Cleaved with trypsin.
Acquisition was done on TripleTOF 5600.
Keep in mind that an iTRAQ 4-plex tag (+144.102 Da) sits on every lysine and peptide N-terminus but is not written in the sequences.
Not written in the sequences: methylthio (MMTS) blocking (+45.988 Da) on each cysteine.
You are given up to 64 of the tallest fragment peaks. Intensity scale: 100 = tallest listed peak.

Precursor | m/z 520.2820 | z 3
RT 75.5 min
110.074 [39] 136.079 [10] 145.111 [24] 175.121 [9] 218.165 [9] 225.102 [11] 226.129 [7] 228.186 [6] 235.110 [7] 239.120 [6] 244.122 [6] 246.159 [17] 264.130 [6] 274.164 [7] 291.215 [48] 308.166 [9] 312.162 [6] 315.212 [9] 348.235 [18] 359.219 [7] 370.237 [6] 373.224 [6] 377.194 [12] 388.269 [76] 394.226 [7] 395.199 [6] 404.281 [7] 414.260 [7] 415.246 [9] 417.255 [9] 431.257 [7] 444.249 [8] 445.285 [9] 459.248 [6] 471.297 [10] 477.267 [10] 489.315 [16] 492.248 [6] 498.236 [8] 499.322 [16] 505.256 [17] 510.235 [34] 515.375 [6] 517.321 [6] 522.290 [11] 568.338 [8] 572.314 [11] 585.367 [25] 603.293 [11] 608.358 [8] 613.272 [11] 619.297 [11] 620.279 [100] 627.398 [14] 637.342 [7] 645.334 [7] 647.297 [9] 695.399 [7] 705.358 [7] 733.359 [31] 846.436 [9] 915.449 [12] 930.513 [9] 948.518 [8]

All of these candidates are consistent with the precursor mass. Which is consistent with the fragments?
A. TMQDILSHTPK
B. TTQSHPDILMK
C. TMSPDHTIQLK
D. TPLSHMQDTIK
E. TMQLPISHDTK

Best fit: A
Matched b and y ion counts: 9 for A, 2 for B, 3 for C, 2 for D and 4 for E.

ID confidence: confident
Peak annotations: y1 (291.22), y2 (388.27), y3 (489.32), b1 (246.16), b2 (377.19), b3 (505.26), b4 (620.28), b5 (733.36), b6 (846.44), y3-H2O (471.30), y4-H2O (608.36), y5-H2O (695.40), a1 (218.17), a3 (477.27), imm(H) (110.07)